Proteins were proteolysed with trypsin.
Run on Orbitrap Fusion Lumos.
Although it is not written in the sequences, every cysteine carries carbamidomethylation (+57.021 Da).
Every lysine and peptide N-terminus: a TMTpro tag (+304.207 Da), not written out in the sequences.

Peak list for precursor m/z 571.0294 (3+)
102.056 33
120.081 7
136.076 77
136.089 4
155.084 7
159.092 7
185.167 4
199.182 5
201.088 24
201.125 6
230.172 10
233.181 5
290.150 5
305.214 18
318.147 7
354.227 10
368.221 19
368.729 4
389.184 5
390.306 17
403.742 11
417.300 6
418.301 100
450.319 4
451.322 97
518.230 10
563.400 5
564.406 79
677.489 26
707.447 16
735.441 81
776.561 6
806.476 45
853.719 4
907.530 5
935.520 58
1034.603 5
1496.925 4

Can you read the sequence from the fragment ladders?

The uncharged mass of the precursor at m/z 571.0294 (3+) is 1710.066 Da.

y series, C-terminal residue first, counted from water plus a proton (19.018):
y1 451.322: +432.304 = K(+304.21)
y2 564.406: +113.084 = L/I
y3 677.489: +113.083 = L/I
y4 776.561: +99.072 = V
Intact peptide (MH+) less the final y ion: 934.51 = a gap (residues unknown)

Reading the b ions from the N-terminus, with a proton (1.007) as the start:
b1 418.301: +417.294 = L/I with the terminal +304.21
b(n) 735.441: +317.140 = a gap (residues unknown)
b(n) 806.476: +71.035 = A
b(n) 935.520: +129.044 = E

Putting the steps together: L<gap 317.140>AEVLLK. This is not a full sequence. L = Leu or Ile.

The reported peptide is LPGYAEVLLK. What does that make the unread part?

317.140 = PGY (calculated 317.138)
Total: 1710.058 Da calculated, 1710.066 Da from the precursor.

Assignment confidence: secure, 99%
Peaks accounted for: {"451.322": "y1", "564.406": "y2", "677.489": "y3", "776.561": "y4", "418.301": "b1", "735.441": "b4", "806.476": "b5", "935.520": "b6", "390.306": "a1", "707.447": "a4", "907.530": "a6", "155.084": "PG internal", "201.088": "AE internal", "318.147": "PGY internal", "389.184": "PGYA internal", "518.230": "PGYAE internal", "102.056": "immonium E", "136.076": "immonium Y", "305.214": "cleaved tag"}